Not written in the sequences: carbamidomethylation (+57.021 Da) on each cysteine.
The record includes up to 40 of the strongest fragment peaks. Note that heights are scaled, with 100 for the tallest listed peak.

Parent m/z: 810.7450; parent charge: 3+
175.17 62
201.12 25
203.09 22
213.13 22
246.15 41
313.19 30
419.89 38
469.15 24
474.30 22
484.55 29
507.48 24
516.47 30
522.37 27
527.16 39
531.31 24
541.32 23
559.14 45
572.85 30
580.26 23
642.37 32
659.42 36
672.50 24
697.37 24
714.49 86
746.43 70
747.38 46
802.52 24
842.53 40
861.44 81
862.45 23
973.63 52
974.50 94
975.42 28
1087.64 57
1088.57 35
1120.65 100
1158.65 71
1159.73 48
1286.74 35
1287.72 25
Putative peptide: RQNKDLM[Oxidation]ELQALIDSHFEAR (near certain, 99%)
Molecular formula: C103H168N32O34S
Error: +0.4 ppm
Backbone bonds with an ion: 12 of 19
Protein: Troponin T, fast skeletal muscle (Tnnt3, Q9QZ47)
Residues: 77-96
Species: Mus musculus
Stretches of unproven order: R1-D5, L6-E8, F17-E18
Ions assigned: y8 at 974.50, y7 at 861.44, y10 at 1158.65, y6 at 746.43, y1 at 175.17, y9 at 1087.64, y10 isotope at 1159.73, y2 at 246.15, y5 at 659.42, y9 isotope at 1088.57, y11 at 1286.74, b5 at 642.37, b9^2 at 572.85, b8^2 at 516.47, y8 isotope at 975.42, y4 at 522.37, y11 isotope at 1287.72, b8-H2O^2 at 507.48, b11^2 at 672.50, y10^2 at 580.26, y7 isotope at 862.45

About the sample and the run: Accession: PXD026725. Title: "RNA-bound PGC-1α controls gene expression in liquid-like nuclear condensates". Origin (species): Mus musculus. The protein sample was treated with trypsin for digestion. Fragment masses are of low resolution, good to about 0.5 m/z.